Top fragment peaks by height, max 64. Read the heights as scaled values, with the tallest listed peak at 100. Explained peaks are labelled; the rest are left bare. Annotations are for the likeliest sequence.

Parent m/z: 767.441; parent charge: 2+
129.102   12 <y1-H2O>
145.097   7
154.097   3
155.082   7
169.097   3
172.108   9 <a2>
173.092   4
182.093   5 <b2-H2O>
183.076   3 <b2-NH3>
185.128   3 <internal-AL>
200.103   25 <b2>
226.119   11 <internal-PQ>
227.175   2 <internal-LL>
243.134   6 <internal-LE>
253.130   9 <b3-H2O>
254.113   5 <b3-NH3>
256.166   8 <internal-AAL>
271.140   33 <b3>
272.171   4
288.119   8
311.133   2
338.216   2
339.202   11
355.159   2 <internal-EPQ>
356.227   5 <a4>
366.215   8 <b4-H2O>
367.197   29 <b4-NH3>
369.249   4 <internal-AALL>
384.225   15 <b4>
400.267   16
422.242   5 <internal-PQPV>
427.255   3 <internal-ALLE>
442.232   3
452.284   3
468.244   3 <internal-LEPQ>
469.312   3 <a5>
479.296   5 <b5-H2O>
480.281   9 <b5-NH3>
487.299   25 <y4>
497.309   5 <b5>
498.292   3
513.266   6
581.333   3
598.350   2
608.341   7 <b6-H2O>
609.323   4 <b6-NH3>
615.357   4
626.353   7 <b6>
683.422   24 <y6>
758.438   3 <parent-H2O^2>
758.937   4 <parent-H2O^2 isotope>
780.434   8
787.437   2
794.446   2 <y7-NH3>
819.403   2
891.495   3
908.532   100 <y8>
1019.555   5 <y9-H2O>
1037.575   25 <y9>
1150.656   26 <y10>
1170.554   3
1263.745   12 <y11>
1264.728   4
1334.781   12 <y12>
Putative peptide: QAALLEPQPVPSRK 0.99
Modified residues: none
Formula: C68H116N20O20
Bond coverage: 7 of 13
Species: Leishmania tarentolae
Observed mass: 1532.867 Da

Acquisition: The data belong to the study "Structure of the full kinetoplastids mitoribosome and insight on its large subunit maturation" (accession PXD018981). The study's record names Leishmania tarentolae and Trypanosoma cruzi cruzi. Protease: trypsin. Fragment spectra were generated by HCD and measured on Q Exactive.